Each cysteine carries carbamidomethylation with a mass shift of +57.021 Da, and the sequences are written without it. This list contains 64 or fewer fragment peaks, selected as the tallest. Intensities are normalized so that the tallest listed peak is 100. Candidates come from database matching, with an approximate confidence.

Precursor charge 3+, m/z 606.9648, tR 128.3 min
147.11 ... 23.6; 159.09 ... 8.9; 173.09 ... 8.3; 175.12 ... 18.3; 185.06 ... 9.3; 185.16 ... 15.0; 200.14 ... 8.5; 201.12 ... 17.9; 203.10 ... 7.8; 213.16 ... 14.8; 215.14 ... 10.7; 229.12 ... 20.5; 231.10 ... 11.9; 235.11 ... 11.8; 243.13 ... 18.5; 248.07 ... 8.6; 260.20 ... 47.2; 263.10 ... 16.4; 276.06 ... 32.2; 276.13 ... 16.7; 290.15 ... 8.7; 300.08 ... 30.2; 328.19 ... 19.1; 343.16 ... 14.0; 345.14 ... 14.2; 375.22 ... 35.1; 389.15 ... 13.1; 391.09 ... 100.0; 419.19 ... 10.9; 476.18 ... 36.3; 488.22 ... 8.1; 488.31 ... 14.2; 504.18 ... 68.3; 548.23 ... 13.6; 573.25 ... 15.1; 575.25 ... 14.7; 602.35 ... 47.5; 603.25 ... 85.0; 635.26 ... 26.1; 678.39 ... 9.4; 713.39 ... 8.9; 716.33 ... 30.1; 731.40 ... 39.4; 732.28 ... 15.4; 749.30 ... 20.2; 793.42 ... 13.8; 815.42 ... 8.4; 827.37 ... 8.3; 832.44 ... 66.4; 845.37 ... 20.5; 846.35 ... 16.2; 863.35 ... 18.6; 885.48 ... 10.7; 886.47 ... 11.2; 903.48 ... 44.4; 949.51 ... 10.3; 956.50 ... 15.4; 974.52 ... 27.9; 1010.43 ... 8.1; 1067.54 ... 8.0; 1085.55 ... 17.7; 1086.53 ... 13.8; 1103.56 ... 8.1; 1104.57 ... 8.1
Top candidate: DCDIVIEAATENIDLK
Chance of being right: 0.99
Runners-up: nothing close
Precursor error: +0.5 ppm
Share of listed intensity explained: 76%
Cleavages seen: 14 of 15
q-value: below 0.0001
Peak assignments: 147.11 (y1 +K), 260.20 (y2 +L), 375.22 (y3 +D), 488.31 (y4 +I), 602.35 (y5 +N), 731.40 (y6 +E), 832.44 (y7 +T), 903.48 (y8 +A), 974.52 (y9 +A), 1103.56 (y10 +E), 276.06 (b2 +DC), 391.09 (b3 +D), 504.18 (b4 +I), 603.25 (b5 +V), 716.33 (b6 +I), 845.37 (b7 +E), 713.39 (y6-H2O), 885.48 (y8-H2O), 956.50 (y9-H2O), 1085.55 (y10-H2O), 1086.53 (y10-NH3), 827.37 (b7-H2O), 248.07 (a2), 476.18 (a4), 575.25 (a5), 173.09 (AT internal), 185.16 (IV-CO internal), 201.12 (DI-CO internal), 203.10 (TE-CO internal), 213.16 (IV internal), 215.14 (IE-CO internal), 229.12 (DI internal), 231.10 (TE internal), 243.13 (IE internal), 328.19 (DIV internal), 343.16 (NID internal), 345.14 (TEN internal), 389.15 (CDI internal), 488.22 (CDIV internal), 886.47 (y8-H2O isotope), 1104.57 (y10 isotope)
Looks chimeric with: FDFQVGLFNNSEEDR, charge 3, m/z 606.28; its peaks: 175.12 (y1), 263.10 (b2), 290.15 (y2), 419.19 (y3), 548.23 (y4), 635.26 (y5), 749.30 (y6), 863.35 (y7)

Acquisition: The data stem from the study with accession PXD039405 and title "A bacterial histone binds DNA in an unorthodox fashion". Recorded for this sample: organism: Bdellovibrio bacteriovorus; material: cells; extract: whole cell extract; method: Q Exactive, HCD, 120 min gradient. Digestion protease: trypsin. MS2 fragmentation method: HCD.